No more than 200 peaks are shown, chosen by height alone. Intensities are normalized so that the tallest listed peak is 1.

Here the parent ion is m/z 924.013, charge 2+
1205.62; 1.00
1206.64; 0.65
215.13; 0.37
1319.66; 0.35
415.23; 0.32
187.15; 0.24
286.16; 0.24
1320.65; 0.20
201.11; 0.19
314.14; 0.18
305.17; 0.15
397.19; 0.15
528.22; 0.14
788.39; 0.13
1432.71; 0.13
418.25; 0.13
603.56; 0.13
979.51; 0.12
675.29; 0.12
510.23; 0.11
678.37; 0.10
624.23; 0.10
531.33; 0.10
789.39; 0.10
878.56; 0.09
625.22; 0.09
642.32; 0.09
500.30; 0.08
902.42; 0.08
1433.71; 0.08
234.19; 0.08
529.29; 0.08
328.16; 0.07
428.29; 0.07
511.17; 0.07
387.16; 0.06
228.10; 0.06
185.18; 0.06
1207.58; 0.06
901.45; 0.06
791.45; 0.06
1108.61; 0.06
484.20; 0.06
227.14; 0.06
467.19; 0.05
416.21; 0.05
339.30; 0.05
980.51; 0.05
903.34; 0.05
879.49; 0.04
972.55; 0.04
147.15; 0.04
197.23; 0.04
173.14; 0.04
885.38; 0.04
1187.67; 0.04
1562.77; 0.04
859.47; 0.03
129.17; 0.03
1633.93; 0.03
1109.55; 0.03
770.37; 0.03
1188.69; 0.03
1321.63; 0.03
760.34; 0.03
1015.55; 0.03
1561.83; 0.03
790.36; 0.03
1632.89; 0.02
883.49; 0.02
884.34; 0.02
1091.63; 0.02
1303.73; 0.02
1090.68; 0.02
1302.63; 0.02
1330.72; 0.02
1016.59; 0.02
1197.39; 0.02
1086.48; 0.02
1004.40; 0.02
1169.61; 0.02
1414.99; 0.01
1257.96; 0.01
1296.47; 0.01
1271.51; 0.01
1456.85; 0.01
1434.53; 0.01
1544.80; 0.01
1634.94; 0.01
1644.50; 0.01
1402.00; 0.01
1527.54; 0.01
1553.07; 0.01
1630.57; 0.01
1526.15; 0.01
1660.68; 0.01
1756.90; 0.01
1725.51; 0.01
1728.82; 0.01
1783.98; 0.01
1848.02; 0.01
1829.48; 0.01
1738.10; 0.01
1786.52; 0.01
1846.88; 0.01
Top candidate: TLAELNPETSLFIIASK
Probability correct: 99%
Modified residues: none; Chemical formula: C84H139N19O27; Calculated monoisotopic mass: 1846.0088 Da; Share of listed intensity explained: 71%; Bond coverage: 15 of 16; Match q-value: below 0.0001; Protein match: Glucose-6-phosphate isomerase (gpi.L, A0A1L8GL32); Precursor neutral mass: 1846.011 Da; Order not fixed by the main ion series: T1-L2
Marked peaks: 147.15 (y1); 234.19 (y2); 305.17 (y3); 418.25 (y4); 531.33 (y5); 678.37 (y6); 791.45 (y7); 878.56 (y8); 979.51 (y9); 1108.61 (y10); 1205.62 (y11); 603.56 (y11^2); 1319.66 (y12); 1432.71 (y13); 1561.83 (y14); 1632.89 (y15); 215.13 (b2); 286.16 (b3); 415.23 (b4); 528.22 (b5); 642.32 (b6); 1169.61 (b11); 129.17 (y1-H2O); 1090.68 (y10-H2O); 1091.63 (y10-NH3); 1187.67 (y11-H2O); 1302.63 (y12-NH3); 197.23 (b2-H2O); 397.19 (b4-H2O); 510.23 (b5-H2O); 624.23 (b6-H2O); 187.15 (a2); 387.16 (a4); 500.30 (a5); 416.21 (b4 M+1); 879.49 (y8 M+1); 980.51 (y9 M+1); 1109.55 (y10 M+1); 1206.64 (y11 M+1); 1320.65 (y12 M+1); 1433.71 (y13 M+1)

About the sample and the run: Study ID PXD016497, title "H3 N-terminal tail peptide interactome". The sample is from Xenopus laevis. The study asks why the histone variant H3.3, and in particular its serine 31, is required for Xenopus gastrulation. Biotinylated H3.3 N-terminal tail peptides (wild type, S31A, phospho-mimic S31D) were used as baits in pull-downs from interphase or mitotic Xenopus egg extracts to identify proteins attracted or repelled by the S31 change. Peptides were generated by digestion with trypsin. Run on Orbitrap Fusion, fragmented with HCD. Fragment m/z values are accurate only to about 0.5.